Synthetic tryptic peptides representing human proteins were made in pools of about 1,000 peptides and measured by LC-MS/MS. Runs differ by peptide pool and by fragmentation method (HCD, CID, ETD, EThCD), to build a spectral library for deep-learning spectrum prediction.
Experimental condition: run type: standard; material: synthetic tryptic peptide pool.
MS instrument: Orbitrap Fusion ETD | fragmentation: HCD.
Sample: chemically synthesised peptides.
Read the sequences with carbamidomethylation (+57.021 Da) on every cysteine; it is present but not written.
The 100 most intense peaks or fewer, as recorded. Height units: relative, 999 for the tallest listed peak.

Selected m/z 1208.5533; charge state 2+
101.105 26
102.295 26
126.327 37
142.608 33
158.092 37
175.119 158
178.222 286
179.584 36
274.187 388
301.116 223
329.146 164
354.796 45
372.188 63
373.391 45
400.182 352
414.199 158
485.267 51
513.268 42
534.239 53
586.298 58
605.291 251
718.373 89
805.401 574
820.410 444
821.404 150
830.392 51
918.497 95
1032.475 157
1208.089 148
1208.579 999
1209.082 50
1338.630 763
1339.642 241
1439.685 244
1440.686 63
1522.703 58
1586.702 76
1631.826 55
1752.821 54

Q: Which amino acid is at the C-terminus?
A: Arginine, symbol R.

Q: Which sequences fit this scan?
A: VDNALSTEM(ox)TPCYISLSEDVR
Estimated probability: 99%
Next best: none found

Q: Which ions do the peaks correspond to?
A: 1338.630 [y11]; 805.401 [y7]; 274.187 [y2]; 400.182 [b4]; 605.291 [y5]; 1439.685 [y12]; 1339.642 [y11 13C]; 301.116 [int(DNA)]; 329.146 [b3]; 175.119 [y1]; 414.199 [int(DNAL)]; 918.497 [y8]; 718.373 [y6]; 1586.702 [y13]; 372.188 [y3-NH3]; 1440.686 [y12 13C]; 1522.703 [y13-CH4SO]; 1752.821 [y15-CH4SO]; 534.239 [int(PCYI)]; 830.392 [b8]; 485.267 [a5]; 513.268 [b5]; 158.092 [y1-NH3]

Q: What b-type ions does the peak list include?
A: b3, b4, b5 and b8.